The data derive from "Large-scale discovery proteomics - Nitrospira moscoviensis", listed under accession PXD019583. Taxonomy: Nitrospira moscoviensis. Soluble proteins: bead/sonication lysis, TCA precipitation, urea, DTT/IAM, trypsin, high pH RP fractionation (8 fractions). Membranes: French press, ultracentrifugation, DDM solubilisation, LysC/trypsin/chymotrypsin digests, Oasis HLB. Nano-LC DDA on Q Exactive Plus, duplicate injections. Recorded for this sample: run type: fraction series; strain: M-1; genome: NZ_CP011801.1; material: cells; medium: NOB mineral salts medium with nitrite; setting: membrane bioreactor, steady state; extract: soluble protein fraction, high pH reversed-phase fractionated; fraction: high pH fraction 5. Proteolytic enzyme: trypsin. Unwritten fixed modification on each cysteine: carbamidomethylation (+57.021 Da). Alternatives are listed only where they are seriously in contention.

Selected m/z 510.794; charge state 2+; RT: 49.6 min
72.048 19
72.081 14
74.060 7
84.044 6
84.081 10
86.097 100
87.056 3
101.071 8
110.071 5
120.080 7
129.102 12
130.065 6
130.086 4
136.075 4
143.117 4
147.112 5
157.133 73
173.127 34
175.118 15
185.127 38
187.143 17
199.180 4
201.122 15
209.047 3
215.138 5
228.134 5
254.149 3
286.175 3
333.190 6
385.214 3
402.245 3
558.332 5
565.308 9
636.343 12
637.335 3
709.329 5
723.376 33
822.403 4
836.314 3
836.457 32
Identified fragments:
ion	m/z
y_1 +R	175.118
y_3 +NL	402.245
y_4 +Y	565.308
y_5 +A	636.343
y_6 +S	723.376
y_7 +L	836.457
b_2 +AI	185.127
y_3-NH3	385.214
a_2	157.133
int. LS-CO	173.127
int. LS	201.122
int. NL	228.134
immonium L/I	86.097
immonium N	87.056
immonium Y	136.075
Candidates, best first:
  AILSAYNLR [0.99]
Elemental formula: C46H77N13O13
Monoisotopic mass: 1019.5764 Da
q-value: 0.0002
Protein: (Glutamate-ammonia-ligase) adenylyltransferase, subunit B (glnEb, A0A0K2G9U0)
Position in protein: 41-49
Neutral mass: 1019.573 Da
Order taken from the database: A1-I2, N7-L8